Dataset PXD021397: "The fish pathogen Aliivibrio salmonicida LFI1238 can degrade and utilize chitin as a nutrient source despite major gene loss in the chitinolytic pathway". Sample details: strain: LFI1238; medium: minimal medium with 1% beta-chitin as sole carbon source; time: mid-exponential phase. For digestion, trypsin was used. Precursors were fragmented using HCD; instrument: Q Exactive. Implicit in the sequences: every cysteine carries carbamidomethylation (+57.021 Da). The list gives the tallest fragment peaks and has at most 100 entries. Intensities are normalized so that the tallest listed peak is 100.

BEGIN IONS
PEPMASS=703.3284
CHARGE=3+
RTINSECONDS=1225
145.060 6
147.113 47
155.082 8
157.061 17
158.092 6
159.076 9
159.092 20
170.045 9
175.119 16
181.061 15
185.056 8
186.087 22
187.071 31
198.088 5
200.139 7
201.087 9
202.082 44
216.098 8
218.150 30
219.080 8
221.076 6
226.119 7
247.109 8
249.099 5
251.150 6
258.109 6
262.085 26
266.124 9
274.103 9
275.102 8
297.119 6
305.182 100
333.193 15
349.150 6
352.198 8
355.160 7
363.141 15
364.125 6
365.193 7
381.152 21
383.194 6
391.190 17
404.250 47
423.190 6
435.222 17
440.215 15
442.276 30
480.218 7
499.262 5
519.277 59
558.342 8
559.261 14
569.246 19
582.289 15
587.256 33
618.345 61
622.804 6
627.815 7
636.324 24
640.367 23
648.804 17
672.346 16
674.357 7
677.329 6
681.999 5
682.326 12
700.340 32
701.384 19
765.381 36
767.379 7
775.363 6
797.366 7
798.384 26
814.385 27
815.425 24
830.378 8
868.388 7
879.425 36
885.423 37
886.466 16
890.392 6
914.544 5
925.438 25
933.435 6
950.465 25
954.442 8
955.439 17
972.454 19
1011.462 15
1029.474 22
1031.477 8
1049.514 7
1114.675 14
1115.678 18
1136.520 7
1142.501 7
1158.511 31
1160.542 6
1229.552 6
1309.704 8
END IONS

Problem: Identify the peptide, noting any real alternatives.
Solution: SNFTHINASGEANM[Oxidation]VDVSAK 0.99

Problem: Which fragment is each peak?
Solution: int SG = 145.06; y1 = 147.11; int NA-CO = 158.09; int AS = 159.08; b2-NH3 = 185.06; int NA = 186.09; int GE = 187.07; int ASG-H2O = 198.09; y2-H2O = 200.14; int EA = 201.09; b2 = 202.08; int ASG = 216.10; y2 = 218.15; int M[Oxidation]V = 247.11; int HI = 251.15; int GEA = 258.11; int NM[Oxidation] = 262.09; int SGE = 274.10; y3 = 305.18; b3 = 349.15; int THI = 352.20; int HIN = 365.19; y7++ = 383.19; y4 = 404.25; y8++ = 440.22; y5 = 519.28; a5 = 559.26; b5-H2O = 569.25; b5 = 587.26; y6 = 618.35; a6 = 672.35; prec-CH4SO+++ = 682.00; b6-H2O = 682.33; b6 = 700.34; y7-CH4SO = 701.38; y7 = 765.38; b7 = 814.39; y8-CH4SO = 815.43; b8-NH3 = 868.39; y8 = 879.43; b8 = 885.42; y9-CH4SO = 886.47; y9-NH3 = 933.44; y9 = 950.47; b9-H2O = 954.44; b9 = 972.45; b10-H2O = 1011.46; b10 = 1029.47; y11 = 1136.52; b11 = 1158.51; b12 = 1229.55

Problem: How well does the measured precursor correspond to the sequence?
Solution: The expected m/z is 703.3286, making the error -0.3 ppm.

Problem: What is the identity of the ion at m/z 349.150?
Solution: mz=349.150; ion=b3; description=the first 3 residues (SNF), charge 1+